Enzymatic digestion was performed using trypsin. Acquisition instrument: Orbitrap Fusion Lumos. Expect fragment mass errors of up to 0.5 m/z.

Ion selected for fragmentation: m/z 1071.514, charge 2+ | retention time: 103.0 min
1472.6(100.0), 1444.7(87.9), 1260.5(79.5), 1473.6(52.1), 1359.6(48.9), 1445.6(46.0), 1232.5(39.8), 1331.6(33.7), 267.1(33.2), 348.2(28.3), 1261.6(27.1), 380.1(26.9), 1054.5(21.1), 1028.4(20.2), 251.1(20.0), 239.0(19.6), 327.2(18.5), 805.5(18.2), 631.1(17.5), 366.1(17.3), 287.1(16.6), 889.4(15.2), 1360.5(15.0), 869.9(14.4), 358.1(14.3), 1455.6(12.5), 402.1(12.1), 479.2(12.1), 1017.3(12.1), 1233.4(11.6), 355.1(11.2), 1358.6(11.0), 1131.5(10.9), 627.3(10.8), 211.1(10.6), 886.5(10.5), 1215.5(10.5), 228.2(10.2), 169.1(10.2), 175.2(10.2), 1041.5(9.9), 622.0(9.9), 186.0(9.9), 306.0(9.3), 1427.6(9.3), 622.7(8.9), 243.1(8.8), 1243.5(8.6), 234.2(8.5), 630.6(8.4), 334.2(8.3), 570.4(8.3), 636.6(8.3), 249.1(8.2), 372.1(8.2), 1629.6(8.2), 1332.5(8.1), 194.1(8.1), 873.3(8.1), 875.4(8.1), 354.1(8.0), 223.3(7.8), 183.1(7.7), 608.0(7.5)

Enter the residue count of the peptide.
Residue count: 19.

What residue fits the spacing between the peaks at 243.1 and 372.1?
Gap: 129.0 | Match: glutamate (E) | Residue mass: 129.0

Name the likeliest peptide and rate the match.
ANGEFDRLNNEVLHEVQAS
Probability correct: 99%

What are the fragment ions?
1472.6 b13 | 1260.5 b11 | 1473.6 b13 iso1 | 1359.6 b12 | 1261.6 b11 iso1 | 805.5 b14++ | 287.1 y3-H2O | 1360.5 b12 iso1 | 869.9 b15++ | 1455.6 b13-NH3 | 1017.3 b9 | 355.1 b4-NH3 | 1131.5 b10 | 169.1 b2-NH3 | 186.0 b2 | 243.1 b3 | 1243.5 b11-NH3 | 372.1 b4 | 875.4 a8 | 354.1 b4-H2O

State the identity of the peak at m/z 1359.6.
The m/z 1359.6 peak is b12, meaning the first 12 residues (ANGEFDRLNNEV), charge 1+.

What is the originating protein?
Inner membrane protein YjcH (yjcH, P0AF54), residues 86 to 104.

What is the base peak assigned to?
The peak at m/z 1472.6 comes from b13, that is, the first 13 residues (ANGEFDRLNNEVL), charge 1+.

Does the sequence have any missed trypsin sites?
The missed-cleavage count is 1, with no cut after R7.